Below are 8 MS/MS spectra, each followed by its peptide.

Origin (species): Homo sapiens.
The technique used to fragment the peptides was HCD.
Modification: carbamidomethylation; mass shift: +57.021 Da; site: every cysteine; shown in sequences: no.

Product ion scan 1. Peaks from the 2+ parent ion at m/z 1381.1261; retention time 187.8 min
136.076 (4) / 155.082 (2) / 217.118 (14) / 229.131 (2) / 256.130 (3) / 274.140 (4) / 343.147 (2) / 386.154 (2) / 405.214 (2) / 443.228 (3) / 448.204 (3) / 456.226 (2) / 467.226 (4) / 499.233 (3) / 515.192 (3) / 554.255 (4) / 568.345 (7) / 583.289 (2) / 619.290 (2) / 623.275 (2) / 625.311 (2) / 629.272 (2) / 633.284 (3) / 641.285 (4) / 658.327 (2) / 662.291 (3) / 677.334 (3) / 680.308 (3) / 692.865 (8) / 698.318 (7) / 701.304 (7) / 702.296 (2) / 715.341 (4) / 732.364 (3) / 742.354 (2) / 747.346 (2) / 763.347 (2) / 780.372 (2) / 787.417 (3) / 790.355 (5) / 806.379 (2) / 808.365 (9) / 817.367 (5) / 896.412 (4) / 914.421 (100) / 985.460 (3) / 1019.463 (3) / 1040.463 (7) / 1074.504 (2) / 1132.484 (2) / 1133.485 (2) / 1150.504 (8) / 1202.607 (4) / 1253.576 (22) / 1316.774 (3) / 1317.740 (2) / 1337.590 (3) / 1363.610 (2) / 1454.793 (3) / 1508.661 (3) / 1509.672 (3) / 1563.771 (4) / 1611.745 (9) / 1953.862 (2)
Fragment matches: 217.12 y2, 274.14 y3, 448.20 y5, 633.28 y8, 817.37 y10, 914.42 y11, 985.46 y12, 1253.58 y16, 1611.75 y20, 1953.86 y24, 405.21 b3, 808.37 b8, 1019.46 b11, 1150.50 b12, 1508.66 b16, 256.13 y3-H2O, 896.41 y11-H2O, 790.36 b8-H2O, 1132.48 b12-H2O, 1133.49 b12-NH3, 780.37 a8, 155.08 int(PG), 456.23 int(PGGFP), 467.23 int(PPSGGA), 136.08 imm. Y, 1509.67 b16 isotope
Peptide matches:
* LYQSAGGMPGGMPGGFPGGGAPPSGGASSGPT, high

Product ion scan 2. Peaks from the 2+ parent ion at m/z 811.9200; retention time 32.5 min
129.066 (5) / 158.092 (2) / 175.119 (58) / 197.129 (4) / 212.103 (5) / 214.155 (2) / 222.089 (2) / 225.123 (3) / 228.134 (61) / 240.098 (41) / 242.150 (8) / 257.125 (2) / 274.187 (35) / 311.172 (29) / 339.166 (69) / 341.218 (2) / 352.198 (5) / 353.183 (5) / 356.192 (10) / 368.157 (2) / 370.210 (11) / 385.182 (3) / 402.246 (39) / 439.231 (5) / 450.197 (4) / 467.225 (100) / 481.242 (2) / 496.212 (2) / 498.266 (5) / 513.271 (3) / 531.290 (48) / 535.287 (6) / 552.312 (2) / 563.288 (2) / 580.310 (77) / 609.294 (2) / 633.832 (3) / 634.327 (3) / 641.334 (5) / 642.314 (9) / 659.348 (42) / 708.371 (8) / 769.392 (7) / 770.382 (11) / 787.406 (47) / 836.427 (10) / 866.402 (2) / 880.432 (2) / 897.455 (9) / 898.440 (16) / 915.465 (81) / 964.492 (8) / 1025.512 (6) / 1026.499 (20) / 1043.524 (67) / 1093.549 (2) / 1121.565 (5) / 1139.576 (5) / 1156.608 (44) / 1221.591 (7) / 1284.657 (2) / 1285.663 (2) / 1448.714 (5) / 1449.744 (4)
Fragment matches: 175.12 y1, 274.19 y2, 402.25 y3, 531.29 y4, 659.35 y5, 787.41 y6, 915.47 y7, 1043.52 y8, 1156.61 y9, 1284.66 y10, 240.10 b2, 339.17 b3, 467.23 b4, 580.31 b5, 708.37 b6, 836.43 b7, 964.49 b8, 1221.59 b10, 1448.71 b12, 158.09 y1-NH3, 641.33 y5-H2O, 769.39 y6-H2O, 770.38 y6-NH3, 897.46 y7-H2O, 898.44 y7-NH3, 1025.51 y8-H2O, 1026.50 y8-NH3, 1139.58 y9-NH3, 633.83 y10-H2O^2+, 634.33 y10-NH3^2+, 222.09 b2-H2O, 450.20 b4-NH3, 563.29 b5-NH3, 212.10 a2, 311.17 a3, 439.23 a4, 552.31 a5, 214.16 int(QL-CO), 228.13 int(QV), 242.15 int(QL), 257.13 int(QQ), 341.22 int(VQL), 356.19 int(QVQ), 370.21 int(QLQ), 385.18 int(QQQ), 498.27 int(QLQQ), 1285.66 y10 isotope
Peptide matches:
* (pyro)-QQVQLQQQQEQVR, very high

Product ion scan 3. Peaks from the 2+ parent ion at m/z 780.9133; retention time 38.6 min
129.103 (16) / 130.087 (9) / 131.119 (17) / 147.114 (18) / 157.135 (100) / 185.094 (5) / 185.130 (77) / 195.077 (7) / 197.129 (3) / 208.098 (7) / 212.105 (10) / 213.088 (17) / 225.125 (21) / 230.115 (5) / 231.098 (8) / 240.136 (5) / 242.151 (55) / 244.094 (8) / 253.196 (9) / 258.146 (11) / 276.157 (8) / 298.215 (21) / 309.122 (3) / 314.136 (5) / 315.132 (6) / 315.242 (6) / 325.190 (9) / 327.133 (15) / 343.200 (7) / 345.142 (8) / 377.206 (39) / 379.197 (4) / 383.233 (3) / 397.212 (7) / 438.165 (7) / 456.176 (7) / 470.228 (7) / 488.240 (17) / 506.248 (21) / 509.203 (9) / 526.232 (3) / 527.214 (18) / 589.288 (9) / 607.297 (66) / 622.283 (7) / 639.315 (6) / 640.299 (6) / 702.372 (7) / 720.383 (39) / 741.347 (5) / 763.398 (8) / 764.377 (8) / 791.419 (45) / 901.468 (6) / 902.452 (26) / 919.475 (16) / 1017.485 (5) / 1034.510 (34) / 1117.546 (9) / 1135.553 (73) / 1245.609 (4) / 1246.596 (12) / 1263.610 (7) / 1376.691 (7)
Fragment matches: 147.11 y1, 276.16 y2, 377.21 y3, 506.25 y4, 607.30 y5, 720.38 y6, 791.42 y7, 919.48 y8, 1034.51 y9, 1135.55 y10, 1263.61 y11, 1376.69 y12, 185.13 b2, 298.22 b3, 129.10 y1-H2O, 130.09 y1-NH3, 258.15 y2-H2O, 488.24 y4-H2O, 589.29 y5-H2O, 702.37 y6-H2O, 901.47 y8-H2O, 902.45 y8-NH3, 1017.49 y9-NH3, 1117.55 y10-H2O, 1245.61 y11-H2O, 1246.60 y11-NH3, 157.14 a2, 212.11 int(QT-H2O), 213.09 int(TE-H2O), 230.12 int(QT), 231.10 int(TE), 242.15 int(LQ), 244.09 int(DQ), 315.13 int(DQA), 325.19 int(LQT-H2O), 327.13 int(QTD-H2O), 343.20 int(LQT), 345.14 int(QTD)
Peptide matches:
* AILQTDQALTETEK, very high

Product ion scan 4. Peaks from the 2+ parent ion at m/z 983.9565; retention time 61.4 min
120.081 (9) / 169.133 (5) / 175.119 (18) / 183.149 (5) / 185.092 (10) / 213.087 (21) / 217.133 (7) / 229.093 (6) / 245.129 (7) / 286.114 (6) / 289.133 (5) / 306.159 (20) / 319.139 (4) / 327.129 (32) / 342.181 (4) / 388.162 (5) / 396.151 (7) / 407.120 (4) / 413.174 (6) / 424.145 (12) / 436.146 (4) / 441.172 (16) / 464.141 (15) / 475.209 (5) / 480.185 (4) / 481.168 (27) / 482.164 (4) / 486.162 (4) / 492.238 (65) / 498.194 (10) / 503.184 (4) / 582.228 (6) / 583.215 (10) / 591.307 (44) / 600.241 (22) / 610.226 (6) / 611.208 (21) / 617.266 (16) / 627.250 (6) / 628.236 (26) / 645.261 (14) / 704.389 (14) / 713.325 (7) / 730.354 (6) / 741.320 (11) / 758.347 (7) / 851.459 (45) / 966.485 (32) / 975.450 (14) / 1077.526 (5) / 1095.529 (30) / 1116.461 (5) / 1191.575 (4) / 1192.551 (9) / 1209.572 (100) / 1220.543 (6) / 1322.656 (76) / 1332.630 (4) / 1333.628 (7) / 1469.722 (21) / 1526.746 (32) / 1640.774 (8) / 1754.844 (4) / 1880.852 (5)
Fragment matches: 175.12 y1, 306.16 y2, 492.24 y3, 591.31 y4, 704.39 y5, 851.46 y6, 966.49 y7, 1095.53 y8, 1209.57 y9, 1322.66 y10, 1469.72 y11, 1526.75 y12, 1640.77 y13, 1754.84 y14, 213.09 b2, 327.13 b3, 441.17 b4, 498.19 b5, 645.26 b6, 758.35 b7, 1116.46 b10, 289.13 y2-NH3, 475.21 y3-NH3, 1077.53 y8-H2O, 1192.55 y9-NH3, 424.15 b4-NH3, 480.19 b5-H2O, 481.17 b5-NH3, 627.25 b6-H2O, 628.24 b6-NH3, 741.32 b7-NH3, 185.09 a2, 413.17 a4, 617.27 a6, 730.35 a7, 975.45 precursor-NH3^2+, 229.09 int(NN), 286.11 int(NNG), 319.14 int(NGF), 120.08 imm. F
Peptide matches:
* PDNNGFINEDFIVWMR, very high

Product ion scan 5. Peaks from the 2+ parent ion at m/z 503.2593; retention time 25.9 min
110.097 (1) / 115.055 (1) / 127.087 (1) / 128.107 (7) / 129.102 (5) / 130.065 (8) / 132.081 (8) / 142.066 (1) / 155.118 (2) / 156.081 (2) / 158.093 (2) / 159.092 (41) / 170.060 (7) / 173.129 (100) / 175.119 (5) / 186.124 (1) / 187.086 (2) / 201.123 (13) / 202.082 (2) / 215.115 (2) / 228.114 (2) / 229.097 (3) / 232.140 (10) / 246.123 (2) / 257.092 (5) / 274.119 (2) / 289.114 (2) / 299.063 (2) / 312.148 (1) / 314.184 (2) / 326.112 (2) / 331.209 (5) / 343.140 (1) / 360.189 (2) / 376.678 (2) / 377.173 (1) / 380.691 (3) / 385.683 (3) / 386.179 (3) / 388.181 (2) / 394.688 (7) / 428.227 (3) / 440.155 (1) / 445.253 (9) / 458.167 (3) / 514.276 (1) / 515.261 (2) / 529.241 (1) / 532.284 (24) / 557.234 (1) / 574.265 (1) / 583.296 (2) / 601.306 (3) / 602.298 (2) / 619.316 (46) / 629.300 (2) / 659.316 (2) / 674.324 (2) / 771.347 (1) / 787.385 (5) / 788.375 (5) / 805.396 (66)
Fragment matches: 175.12 y1, 232.14 y2, 331.21 y3, 445.25 y4, 532.28 y5, 619.32 y6, 805.40 y7, 201.12 b2, 158.09 y1-NH3, 215.12 y2-NH3, 314.18 y3-NH3, 428.23 y4-NH3, 514.28 y5-H2O, 515.26 y5-NH3, 601.31 y6-H2O, 787.39 y7-H2O, 788.38 y7-NH3, 394.69 y7-NH3^2+, 173.13 a2, 202.08 int(SN), 246.12 int(WS-CO), 274.12 int(WS), 289.11 int(SSN), 388.18 int(SSNV), 159.09 imm. W
Peptide matches:
* TVWSSNVGR, very high

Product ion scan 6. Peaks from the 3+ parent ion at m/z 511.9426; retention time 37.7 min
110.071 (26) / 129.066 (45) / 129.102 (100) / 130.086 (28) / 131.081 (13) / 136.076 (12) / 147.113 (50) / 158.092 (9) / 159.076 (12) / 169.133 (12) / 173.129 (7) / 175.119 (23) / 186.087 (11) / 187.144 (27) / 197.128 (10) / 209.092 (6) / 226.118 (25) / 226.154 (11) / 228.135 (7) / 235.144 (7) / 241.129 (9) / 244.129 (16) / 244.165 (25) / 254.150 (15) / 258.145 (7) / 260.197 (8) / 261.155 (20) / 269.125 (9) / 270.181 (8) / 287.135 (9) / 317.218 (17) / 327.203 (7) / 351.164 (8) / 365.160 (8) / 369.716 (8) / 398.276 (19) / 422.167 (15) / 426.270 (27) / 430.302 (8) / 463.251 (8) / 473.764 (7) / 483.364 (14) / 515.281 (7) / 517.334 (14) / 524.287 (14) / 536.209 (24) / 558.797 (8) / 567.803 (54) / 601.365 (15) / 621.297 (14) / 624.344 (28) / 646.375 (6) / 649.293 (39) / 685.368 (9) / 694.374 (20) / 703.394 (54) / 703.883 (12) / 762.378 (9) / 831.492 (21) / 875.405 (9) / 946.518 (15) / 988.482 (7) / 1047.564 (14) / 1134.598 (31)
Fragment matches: 147.11 y1, 260.20 y2, 317.22 y3, 430.30 y4, 517.33 y5, 646.38 y6, 703.39 y7, 831.49 y8, 946.52 y9, 473.76 y9^2+, 1047.56 y10, 524.29 y10^2+, 1134.60 y11, 567.80 y11^2+, 624.34 y12^2+, 129.07 b2, 186.09 b3, 287.14 b4, 129.10 y1-H2O, 130.09 y1-NH3, 515.28 y10-H2O^2+, 558.80 y11-H2O^2+, 694.37 y14-H2O^2+, 269.13 b4-H2O, 158.09 a3, 131.08 int(GT-CO), 159.08 int(GT), 244.13 int(DK), 258.15 int(SLG)
Peptide matches:
* GAGTLSTDKGESLGIK, very high

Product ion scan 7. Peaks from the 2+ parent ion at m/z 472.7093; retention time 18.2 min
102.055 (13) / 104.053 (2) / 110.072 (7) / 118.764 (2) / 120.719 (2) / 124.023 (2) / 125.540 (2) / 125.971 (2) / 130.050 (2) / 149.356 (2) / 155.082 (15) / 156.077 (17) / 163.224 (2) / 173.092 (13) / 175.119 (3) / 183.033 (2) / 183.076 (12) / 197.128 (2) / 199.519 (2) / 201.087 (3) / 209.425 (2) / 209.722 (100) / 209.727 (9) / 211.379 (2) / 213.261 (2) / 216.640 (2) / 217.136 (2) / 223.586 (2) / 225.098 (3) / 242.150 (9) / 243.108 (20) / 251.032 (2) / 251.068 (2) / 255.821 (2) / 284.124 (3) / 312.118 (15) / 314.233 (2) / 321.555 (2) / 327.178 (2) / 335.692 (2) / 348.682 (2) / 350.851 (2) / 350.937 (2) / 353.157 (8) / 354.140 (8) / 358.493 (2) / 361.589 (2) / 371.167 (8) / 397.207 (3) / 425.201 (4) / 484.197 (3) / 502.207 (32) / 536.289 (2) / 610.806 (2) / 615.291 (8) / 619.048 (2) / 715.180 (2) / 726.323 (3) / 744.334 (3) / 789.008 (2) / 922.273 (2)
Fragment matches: 156.08 y1, 243.11 y2, 371.17 y3, 502.21 y4, 615.29 y5, 744.33 y6, 201.09 b2, 225.10 y2-H2O, 353.16 y3-H2O, 354.14 y3-NH3, 484.20 y4-H2O, 726.32 y6-H2O, 183.08 b2-H2O, 312.12 b3-H2O, 425.20 b4-H2O, 102.06 a1, 173.09 a2, 104.05 imm. M, 110.07 imm. H
Peptide matches:
* EAELMQSH, very high

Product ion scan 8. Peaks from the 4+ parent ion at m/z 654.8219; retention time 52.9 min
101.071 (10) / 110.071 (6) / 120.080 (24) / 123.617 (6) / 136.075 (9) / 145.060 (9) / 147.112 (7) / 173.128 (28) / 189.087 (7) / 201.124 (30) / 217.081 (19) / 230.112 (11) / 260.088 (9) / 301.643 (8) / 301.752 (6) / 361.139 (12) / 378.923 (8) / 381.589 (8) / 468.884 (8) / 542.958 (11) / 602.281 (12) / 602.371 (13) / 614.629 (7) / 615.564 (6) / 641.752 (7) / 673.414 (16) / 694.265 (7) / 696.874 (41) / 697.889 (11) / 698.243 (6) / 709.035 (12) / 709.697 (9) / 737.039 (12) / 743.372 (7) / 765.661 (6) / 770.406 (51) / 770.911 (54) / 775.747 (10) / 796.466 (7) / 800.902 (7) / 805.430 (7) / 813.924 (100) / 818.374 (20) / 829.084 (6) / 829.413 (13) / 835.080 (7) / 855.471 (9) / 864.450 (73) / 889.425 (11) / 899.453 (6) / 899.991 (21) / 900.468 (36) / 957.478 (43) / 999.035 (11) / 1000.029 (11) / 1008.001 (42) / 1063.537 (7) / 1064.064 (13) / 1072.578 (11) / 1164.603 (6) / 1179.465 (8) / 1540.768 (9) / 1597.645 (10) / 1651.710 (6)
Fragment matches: 147.11 y1, 602.37 y5, 696.87 y11^2+, 770.41 y12^2+, 813.92 y13^2+, 542.96 y13^3+, 864.45 y14^2+, 957.48 y16^2+, 1008.00 y17^2+, 835.08 y22^3+, 201.12 b2, 602.28 b6, 1063.54 y18-NH3^2+, 173.13 a2, 145.06 int(SG), 189.09 int(TS), 217.08 int(DT), 230.11 int(TQ), 260.09 int(SGD), 101.07 imm. Q, 120.08 imm. F, 136.08 imm. Y, 770.91 y12^2+ isotope
Peptide matches:
* LSGDTQTDATSFYDRVWAAIRDK, high